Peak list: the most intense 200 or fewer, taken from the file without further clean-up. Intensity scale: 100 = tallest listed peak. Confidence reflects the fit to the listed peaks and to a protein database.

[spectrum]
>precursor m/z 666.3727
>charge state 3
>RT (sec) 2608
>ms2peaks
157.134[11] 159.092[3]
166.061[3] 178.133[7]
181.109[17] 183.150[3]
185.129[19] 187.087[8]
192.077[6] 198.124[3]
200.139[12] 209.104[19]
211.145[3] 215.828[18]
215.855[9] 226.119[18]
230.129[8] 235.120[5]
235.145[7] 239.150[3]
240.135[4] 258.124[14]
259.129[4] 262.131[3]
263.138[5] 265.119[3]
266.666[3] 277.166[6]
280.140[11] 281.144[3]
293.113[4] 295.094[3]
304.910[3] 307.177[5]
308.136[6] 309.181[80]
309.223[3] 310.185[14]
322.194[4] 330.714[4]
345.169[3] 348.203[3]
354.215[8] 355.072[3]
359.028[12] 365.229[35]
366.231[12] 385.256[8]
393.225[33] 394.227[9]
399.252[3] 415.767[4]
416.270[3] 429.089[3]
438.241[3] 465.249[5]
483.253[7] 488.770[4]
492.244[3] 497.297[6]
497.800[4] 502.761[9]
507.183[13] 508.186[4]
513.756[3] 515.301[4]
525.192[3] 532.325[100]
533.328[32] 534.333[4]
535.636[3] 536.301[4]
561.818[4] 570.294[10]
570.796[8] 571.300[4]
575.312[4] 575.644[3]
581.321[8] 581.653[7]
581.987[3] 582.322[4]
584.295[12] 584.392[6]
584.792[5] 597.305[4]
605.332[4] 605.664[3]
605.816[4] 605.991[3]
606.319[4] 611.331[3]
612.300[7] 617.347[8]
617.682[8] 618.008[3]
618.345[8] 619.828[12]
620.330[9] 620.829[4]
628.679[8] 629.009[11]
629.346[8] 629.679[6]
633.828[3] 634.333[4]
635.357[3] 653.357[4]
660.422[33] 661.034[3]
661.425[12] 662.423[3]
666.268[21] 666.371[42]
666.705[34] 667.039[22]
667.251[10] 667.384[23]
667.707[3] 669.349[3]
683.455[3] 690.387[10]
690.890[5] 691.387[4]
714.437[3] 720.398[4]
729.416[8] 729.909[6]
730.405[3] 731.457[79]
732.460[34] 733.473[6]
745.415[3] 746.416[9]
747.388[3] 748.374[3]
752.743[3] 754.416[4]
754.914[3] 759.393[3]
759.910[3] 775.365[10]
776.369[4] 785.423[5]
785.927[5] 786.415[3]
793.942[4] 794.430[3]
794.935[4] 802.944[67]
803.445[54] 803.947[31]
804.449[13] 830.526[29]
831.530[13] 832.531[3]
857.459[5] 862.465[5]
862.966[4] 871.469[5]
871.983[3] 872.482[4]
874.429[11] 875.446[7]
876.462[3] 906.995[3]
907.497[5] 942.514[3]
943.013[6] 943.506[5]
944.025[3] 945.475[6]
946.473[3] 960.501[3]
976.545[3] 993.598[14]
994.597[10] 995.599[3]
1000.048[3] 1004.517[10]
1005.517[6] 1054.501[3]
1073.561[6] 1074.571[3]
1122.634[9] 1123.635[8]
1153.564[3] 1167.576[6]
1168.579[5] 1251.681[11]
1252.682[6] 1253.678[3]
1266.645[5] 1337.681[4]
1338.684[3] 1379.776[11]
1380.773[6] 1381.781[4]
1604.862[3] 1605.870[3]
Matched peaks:
mz,ion
532.325,y4
266.666,y4 2+
660.422,y5
330.714,y5 2+
731.457,y6
830.526,y7
415.767,y7 2+
993.598,y8
497.297,y8 2+
1122.634,y9
561.818,y9 2+
1251.681,y10
1379.776,y11
690.387,y11 2+
754.416,y12 2+
1604.862,y13
802.944,y13 2+
871.469,y14 2+
581.321,y14 3+
906.995,y15 2+
942.514,y16 2+
628.679,y16 3+
185.129,b2
393.225,b4
618.345,b6
438.241,b8 2+
1004.517,b9
502.761,b9 2+
1167.576,b10
584.295,b10 2+
1266.645,b11
633.828,b11 2+
1337.681,b12
669.349,b12 2+
515.301,y4-NH3
714.437,y6-NH3
745.415,y12-H2O 2+
793.942,y13-H2O 2+
794.430,y13-NH3 2+
862.465,y14-H2O 2+
857.459,b8-H2O
907.497,b16-H2O 2+
157.134,a2
365.229,a4
666.371,precursor 3+
181.109,int(AH-CO)
183.150,int(PL-CO)
198.124,int(PQ-CO)
200.139,int(AK)
209.104,int(AH)
211.145,int(PL)
226.119,int(PQ)
235.120,int(HP)
235.145,int(YV-CO)
263.138,int(YV)
265.119,int(EY-CO)
280.140,int(AAH)
293.113,int(EY)
354.215,int(PQK)
483.253,int(PQKE)
612.300,int(PQKEE)
775.365,int(PQKEEY)
281.144,int(AAH) isotope
366.231,a4 isotope
394.227,b4 isotope
416.270,y7 2+ isotope
497.800,y8 2+ isotope
533.328,y4 isotope
534.333,y4 2nd isotope
581.653,y14 3+ isotope
581.987,y14 3+ 2nd isotope
582.322,y14 3+ 3rd isotope
584.792,b10 2+ isotope
629.009,y16 3+ isotope
629.346,y16 3+ 2nd isotope
629.679,y16 3+ 3rd isotope
634.333,b11 2+ isotope
661.425,y5 isotope
662.423,y5 2nd isotope
666.705,precursor 3+ isotope
667.039,precursor 3+ 2nd isotope
690.890,y11 2+ isotope
691.387,y11 2+ 2nd isotope
732.460,y6 isotope
754.914,y12 2+ isotope
776.369,int(PQKEEY) isotope
794.935,y13-NH3 2+ isotope
803.445,y13 2+ isotope
803.947,y13 2+ 2nd isotope
804.449,y13 2+ 3rd isotope
831.530,y7 isotope
832.531,y7 2nd isotope
862.966,y14-H2O 2+ isotope
943.013,y16 2+ isotope
994.597,y8 isotope
995.599,y8 2nd isotope
1005.517,b9 isotope
1123.635,y9 isotope
1168.579,b10 isotope
1252.682,y10 isotope
1253.678,y10 2nd isotope
1338.684,b12 isotope
1380.773,y11 isotope
1381.781,y11 2nd isotope
1605.870,y13 isotope
ID: IAAHPQKEEYVAKPLRF (0.99)
Monoisotopic mass: 1996.0894 Da | Precursor error: +3.4 ppm | Share of listed intensity explained: 67% | Bonds covered: 13 of 16 | Source protein: Pupal cuticle protein Edg-78E (HERILL_LOCUS13156, A0A7R8V1D0) | Location: 115-131 | Species: Hermetia illucens | Residues the ladder does not order: P14-F17

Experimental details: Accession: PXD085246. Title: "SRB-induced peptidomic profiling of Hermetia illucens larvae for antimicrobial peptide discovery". Organism(s): Hermetia illucens. Whole larvae collected 24 h after injection were ground in liquid nitrogen and lysed in 8 M urea with protease inhibitor, sonicated and centrifuged; peptides were collected by ultrafiltration and analysed by EASY-nLC 1200 nanoLC-MS/MS on a Q Exactive HF-X. The sample: material: whole larvae; time: fifth-instar larvae, 24 h after challenge; treatment: untreated control; extract: 8 M urea lysate, ultrafiltration filtrate (peptides). Note that the peptides were measured with no protease digestion. The fragmentation method was HCD, and the measurements were made on Q Exactive HF-X.